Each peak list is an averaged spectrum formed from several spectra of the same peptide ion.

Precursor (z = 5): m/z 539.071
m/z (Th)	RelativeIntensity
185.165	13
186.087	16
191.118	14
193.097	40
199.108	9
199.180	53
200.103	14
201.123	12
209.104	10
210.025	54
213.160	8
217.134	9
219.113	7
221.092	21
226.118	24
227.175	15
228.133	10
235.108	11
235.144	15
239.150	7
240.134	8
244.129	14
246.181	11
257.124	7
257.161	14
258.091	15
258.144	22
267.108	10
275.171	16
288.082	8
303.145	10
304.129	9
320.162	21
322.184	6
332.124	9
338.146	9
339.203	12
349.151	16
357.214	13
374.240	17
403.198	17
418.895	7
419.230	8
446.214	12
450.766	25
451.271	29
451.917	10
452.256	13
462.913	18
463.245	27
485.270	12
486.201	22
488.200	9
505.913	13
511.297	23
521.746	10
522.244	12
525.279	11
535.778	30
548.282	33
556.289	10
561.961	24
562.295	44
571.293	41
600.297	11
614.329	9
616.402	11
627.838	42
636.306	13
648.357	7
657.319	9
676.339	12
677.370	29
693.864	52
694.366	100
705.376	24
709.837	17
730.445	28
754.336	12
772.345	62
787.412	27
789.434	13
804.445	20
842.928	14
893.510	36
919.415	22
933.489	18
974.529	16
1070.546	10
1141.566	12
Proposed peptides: {"DKLGADGDFAQGYVIAHEVGHHVQK": "99%"}
PTMs: none | Monoisotopic mass: 2690.3201 Da | Explained intensity: 42% | Backbone bonds with an ion: 19 of 24
Fragment ions: 275.171 [y(2)+] | 374.240 [y(3)+] | 511.297 [y(4)+] | 648.357 [y(5)+] | 705.376 [y(6)+] | 804.445 [y(7)+] | 933.489 [y(8)+] | 1070.546 [y(9)+] | 535.778 [y(9)++] | 571.293 [y(10)++] | 627.838 [y(11)++] | 418.895 [y(11)+++] | 677.370 [y(12)++] | 451.917 [y(12)+++] | 787.412 [y(14)++] | 525.279 [y(14)+++] | 244.129 [b(2)+] | 357.214 [b(3)+] | 485.270 [b(5)+] | 600.297 [b(6)+] | 657.319 [b(7)+] | 772.345 [b(8)+] | 919.415 [b(9)+] | 257.161 [y(2)-H2O+] | 258.144 [y(2)-NH3+] | 562.295 [y(10)-H2O++] | 842.928 [y(15)-NH3++] | 226.118 [b(2)-H2O+] | 339.203 [b(3)-H2O+] | 199.108 [b(4)-NH3++] | 320.162 [b(7)-H2O++] | 754.336 [b(8)-H2O+] | 257.124 [internal AQG] | 288.082 [internal DGD] | 322.184 [internal IAH] | 338.146 [internal AHE] | 349.151 [internal QGY] | 419.230 [y(11)+++ iso1] | 452.256 [y(12)+++ iso1]

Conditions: Species of origin: Escherichia coli. Ions fragmented via HCD.